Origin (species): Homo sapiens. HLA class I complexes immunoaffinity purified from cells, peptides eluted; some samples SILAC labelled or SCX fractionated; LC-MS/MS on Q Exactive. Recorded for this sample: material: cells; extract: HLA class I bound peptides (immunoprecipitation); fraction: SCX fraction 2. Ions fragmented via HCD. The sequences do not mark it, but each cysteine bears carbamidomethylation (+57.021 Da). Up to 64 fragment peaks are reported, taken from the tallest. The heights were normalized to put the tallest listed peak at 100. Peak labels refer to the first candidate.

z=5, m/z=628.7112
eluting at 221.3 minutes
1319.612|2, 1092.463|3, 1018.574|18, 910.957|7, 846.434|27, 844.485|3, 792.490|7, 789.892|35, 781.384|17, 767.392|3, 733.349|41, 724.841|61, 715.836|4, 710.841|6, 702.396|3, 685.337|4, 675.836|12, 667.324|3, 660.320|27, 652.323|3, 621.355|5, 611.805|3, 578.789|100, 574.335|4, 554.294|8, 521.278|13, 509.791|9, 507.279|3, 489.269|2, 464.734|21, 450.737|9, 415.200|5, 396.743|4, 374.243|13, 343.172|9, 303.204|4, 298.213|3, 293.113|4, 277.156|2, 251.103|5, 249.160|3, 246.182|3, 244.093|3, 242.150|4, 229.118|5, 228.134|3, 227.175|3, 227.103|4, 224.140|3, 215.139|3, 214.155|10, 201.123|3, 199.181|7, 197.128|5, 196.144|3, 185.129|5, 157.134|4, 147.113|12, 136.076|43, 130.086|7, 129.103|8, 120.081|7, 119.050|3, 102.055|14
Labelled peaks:
m/z 578.789: b11²⁺
m/z 724.841: b13²⁺
m/z 136.076: Imm-Y
m/z 733.349: y13²⁺
m/z 789.892: y14²⁺
m/z 846.434: y15²⁺
m/z 660.320: b12²⁺
m/z 464.734: b9²⁺
m/z 781.384: b14²⁺
m/z 102.055: Imm-E
m/z 374.243: y4
m/z 521.278: b10²⁺
m/z 147.113: y1
m/z 675.836: y12²⁺
m/z 343.172: b6²⁺
m/z 129.103: y1-H2O
m/z 554.294: y10²⁺
m/z 130.086: y1-NH3
m/z 199.181: int LI-CO
m/z 910.957: y16²⁺
m/z 415.200: b8²⁺
m/z 229.118: b6³⁺
m/z 303.204: y3
m/z 293.113: int YE
m/z 715.836: b13-H2O²⁺
m/z 685.337: b6
m/z 228.134: int AGV
m/z 611.805: y11²⁺
m/z 249.160: int LY-CO
m/z 667.324: b6-H2O
m/z 246.182: y2
m/z 244.093: int DQ
m/z 227.175: int LI
m/z 489.269: y5
m/z 277.156: int LY
Peptide call: GRRAEDGSVIDYELIDQDARDLYDAGVK
Confidence: confident
Formula: C133H211N39O49
Protein: Annexin A2 (ANXA2, P07355)
Location: 177-204
Protein's organism: Homo sapiens
Precursor neutral mass: 3138.520 Da
Order not fixed by the main ion series: G1-D6, G7-S8, A19-Y23